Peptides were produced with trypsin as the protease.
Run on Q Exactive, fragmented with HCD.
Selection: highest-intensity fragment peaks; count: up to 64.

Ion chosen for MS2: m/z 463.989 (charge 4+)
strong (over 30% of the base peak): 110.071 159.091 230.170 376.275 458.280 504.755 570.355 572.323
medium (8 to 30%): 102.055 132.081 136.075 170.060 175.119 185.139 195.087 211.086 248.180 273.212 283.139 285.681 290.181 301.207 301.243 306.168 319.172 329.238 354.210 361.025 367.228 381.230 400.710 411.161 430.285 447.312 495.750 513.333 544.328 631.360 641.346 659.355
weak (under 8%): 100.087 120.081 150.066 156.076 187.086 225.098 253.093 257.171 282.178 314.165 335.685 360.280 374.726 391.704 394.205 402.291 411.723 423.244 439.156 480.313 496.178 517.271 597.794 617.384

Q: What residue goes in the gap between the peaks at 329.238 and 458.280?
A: Taking the difference yields 129.042, in agreement with glutamate (E), residue mass 129.043.

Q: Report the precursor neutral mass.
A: Subtract 1.00728 from the m/z and multiply the result by 4: 1851.927 Da.

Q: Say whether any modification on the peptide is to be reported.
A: Yes: a TMT 6/10/11-plex tag on the N-terminus and a TMT 6/10/11-plex tag on K12.

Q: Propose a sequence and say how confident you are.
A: [TMT6plex]-VENSWGEDHGHK[TMT6plex] (0.99)

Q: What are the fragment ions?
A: 376.275: y1, 513.333: y2, 257.171: y2++, 570.355: y3, 285.681: y3++, 354.210: y4++, 411.723: y5++, 504.755: y7++, 597.794: y8++, 329.238: b1, 458.280: b2, 572.323: b3, 659.355: b4, 495.750: y7-H2O++, 641.346: b4-H2O, 301.243: a1, 430.285: a2, 544.328: a3, 631.360: a4, 195.087: internal-HG, 225.098: internal-DH-CO, 253.093: internal-DH, 439.156: internal-GEDH, 102.055: E immonium, 110.071: H immonium, 159.091: W immonium, 230.170: whole tag

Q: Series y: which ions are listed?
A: y1, y2, y3, y4, y5, y7 and y8.

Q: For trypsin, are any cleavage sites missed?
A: No, none.

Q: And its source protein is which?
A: Bleomycin hydrolase (Blmh, Q8R016), residues 394 to 405.